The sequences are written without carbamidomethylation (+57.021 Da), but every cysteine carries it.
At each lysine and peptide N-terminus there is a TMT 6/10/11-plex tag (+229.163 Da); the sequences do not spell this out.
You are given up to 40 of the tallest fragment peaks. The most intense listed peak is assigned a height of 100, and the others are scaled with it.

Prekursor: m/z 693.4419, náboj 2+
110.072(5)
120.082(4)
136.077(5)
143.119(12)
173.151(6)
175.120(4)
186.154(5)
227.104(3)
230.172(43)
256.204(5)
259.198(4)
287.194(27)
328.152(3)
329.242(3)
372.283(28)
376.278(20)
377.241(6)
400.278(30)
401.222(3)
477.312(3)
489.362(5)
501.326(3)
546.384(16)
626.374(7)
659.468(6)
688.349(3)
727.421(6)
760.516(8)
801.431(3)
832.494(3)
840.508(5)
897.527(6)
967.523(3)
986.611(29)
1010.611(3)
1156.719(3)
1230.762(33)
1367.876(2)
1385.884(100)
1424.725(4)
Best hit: GLPETLGLK, probability 0.99
Theoretical neutral mass: 1384.8695 Da
Mass error: -0.2 ppm
Matched intensity: 74%
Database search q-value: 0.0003
Species: Cupriavidus necator
Measured neutral mass: 1384.869 Da
Termini: one end was not made by the enzyme
Residues the ladder does not order: P3-E4
Identified fragments: 1385.884 is p; 230.172 is tag ion; 400.278 is b2; 986.611 is y7; 372.283 is a2; 287.194 is b1; 376.278 is y1; 546.384 is y3; 760.516 is y5; 626.374 is b4; 659.468 is y4; 897.527 is b7; 727.421 is b5; 489.362 is y2; 840.508 is b6; 259.198 is a1; 1010.611 is b8; 227.104 is internal PE; 328.152 is internal PET

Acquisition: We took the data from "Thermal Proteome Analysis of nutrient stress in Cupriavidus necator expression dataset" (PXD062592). The sample was obtained from Cupriavidus necator H16. Conditions of this sample: strain: H16; material: cells. The proteins were cleaved with trypsin. These spectra were measured on Q Exactive. Multiply charged fragments may be listed at their singly charged m/z, since the data were charge-deconvoluted.